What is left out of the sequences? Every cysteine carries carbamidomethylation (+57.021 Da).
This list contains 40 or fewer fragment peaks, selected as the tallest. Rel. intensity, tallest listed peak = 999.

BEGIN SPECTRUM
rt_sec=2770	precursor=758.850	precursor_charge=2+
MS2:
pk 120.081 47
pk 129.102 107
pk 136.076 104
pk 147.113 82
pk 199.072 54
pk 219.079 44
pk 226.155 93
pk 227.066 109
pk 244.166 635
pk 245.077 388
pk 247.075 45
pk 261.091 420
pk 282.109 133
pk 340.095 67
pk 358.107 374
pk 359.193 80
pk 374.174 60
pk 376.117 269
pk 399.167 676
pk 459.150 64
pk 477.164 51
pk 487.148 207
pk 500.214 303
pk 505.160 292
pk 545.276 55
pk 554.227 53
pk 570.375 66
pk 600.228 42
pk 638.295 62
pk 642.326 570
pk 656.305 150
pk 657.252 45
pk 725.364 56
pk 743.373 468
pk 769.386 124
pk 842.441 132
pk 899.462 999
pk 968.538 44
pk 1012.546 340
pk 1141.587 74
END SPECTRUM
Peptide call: Q[Deamidated]DMEIGVTPWDPK [0.90]
Formula: C67H101N15O23S
Theoretical neutral mass: 1515.6915 Da
Share of listed intensity explained: 88%
Neutral mass: 1515.685 Da
Residues whose order the peaks leave open: Q1-D2
Identified fragments: 129.10 is y1-H2O; 147.11 is y1; 219.08 is int. DM-CO; 226.16 is y2-H2O; 227.07 is b2-H2O; 244.17 is y2; 245.08 is b2; 247.08 is int. DM; 261.09 is int. ME; 358.11 is b3-H2O; 359.19 is y3; 374.17 is int. MEI; 376.12 is b3; 399.17 is int. PWD; 477.16 is a4; 487.15 is b4-H2O; 500.21 is int. TPWD; 505.16 is b4; 545.28 is y4; 600.23 is b5-H2O; 642.33 is y5; 657.25 is b6-H2O; 725.36 is y6-H2O; 743.37 is y6; 842.44 is y7; 899.46 is y8; 1012.55 is y9; 1141.59 is y10

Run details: Sample source (organism): Homo sapiens. The fragments were produced by HCD.